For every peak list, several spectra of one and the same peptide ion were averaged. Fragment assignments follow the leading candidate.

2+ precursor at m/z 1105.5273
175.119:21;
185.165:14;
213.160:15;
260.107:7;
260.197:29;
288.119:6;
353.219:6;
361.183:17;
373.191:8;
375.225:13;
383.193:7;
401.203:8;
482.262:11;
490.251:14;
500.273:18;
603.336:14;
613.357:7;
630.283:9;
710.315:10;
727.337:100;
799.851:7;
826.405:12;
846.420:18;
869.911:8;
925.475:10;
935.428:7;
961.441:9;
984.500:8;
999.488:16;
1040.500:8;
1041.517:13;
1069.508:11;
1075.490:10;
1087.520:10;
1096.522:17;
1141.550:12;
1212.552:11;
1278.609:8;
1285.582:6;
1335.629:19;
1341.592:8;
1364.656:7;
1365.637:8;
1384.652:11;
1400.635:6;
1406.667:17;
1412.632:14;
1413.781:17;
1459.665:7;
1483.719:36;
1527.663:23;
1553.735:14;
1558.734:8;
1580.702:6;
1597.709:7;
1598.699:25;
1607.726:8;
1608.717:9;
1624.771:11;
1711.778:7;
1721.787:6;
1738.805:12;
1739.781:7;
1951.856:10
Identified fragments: y1 +R 175.119 | y3 +AD 361.183 | y6 +PGD 630.283 | y7 +P 727.337 | y8 +V 826.405 | y9 +V 925.475 | y10 +D 1040.500 | y11 +T 1141.550 | y12 +H 1278.609 | y13 +G 1335.629 | y14 +A 1406.667 | y15 +F 1553.735 | y16 +A 1624.771 | b11 1069.508 | b13 +TD 1285.582 | b14 +V 1384.652 | b15 +V 1483.719 | y7-NH3 710.315 | a11 1041.517 | prec-H2O++ 1096.522 | internal GET 288.119 | internal GETL 401.203
Proposed sequence: GQGETLAFAGHTDVVPPGDADR (confidence 0.99)
Modified residues: none; Explained intensity: 45%; Bonds covered: 13 of 21; Protein: Succinyl-diaminopimelate desuccinylase (dapE, P0AED7); Residues: 56-77; Protein's organism: Escherichia coli

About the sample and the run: Sample from Escherichia coli. Fragmentation used: HCD.